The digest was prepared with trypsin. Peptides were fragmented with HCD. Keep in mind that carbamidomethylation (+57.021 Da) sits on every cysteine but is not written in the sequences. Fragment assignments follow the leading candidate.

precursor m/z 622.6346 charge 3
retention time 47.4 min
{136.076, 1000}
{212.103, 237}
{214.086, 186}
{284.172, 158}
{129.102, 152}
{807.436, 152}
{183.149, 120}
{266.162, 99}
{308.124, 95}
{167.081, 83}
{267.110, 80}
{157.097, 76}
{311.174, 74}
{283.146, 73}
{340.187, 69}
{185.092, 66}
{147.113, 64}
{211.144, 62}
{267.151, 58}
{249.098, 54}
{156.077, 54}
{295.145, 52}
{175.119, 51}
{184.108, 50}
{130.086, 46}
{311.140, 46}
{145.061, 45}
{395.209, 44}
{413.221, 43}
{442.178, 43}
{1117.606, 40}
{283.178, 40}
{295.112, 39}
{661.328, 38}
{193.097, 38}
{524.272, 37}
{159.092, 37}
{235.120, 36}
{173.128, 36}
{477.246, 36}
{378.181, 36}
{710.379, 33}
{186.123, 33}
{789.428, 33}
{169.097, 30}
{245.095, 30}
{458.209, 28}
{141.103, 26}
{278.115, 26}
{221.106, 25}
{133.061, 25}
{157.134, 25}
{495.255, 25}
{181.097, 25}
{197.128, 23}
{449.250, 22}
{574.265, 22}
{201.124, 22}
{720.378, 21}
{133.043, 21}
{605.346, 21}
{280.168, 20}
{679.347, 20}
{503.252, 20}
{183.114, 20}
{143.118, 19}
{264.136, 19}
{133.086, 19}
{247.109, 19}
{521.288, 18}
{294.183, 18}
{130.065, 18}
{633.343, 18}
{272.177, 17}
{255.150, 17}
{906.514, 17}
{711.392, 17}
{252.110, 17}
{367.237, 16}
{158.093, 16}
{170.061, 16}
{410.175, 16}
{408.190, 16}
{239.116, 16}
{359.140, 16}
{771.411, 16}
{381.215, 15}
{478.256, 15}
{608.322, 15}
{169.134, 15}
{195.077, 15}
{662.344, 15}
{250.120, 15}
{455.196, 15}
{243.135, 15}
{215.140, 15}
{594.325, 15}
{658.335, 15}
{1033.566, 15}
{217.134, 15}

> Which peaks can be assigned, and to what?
{"y1+": 147.113, "y2+": 284.172, "y3+": 413.221, "y6+": 710.379, "y7+": 807.436, "y8+": 906.514, "y10+": 1117.606, "b2+": 145.061, "b3+": 308.124, "b4+": 455.196, "y1-H2O+": 129.102, "y1-NH3+": 130.086, "y2-H2O+": 266.162, "y3-H2O+": 395.209, "y5-H2O+": 605.346, "y7-H2O+": 789.428, "internal PNV": 311.174, "internal PIE": 340.187, "internal M[Oxidation]PN": 359.140, "internal VPSP": 381.215, "internal FFM[Oxidation]": 442.178, "internal YFF": 458.209, "internal PIEH": 477.246, "internal PNVPS": 495.255, "internal PSPIE": 524.272, "internal PSPIEH": 661.328, "imm(Y)": 136.076}

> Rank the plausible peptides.
SGYFFM[Oxidation]PNVPSPIEHK (prob. 0.99)

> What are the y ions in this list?
y1, y2, y3, y6, y7, y8 and y10.

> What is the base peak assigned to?
That's imm(Y) at m/z 136.076, in other words the immonium ion of tyrosine.

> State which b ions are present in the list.
b2, b3 and b4.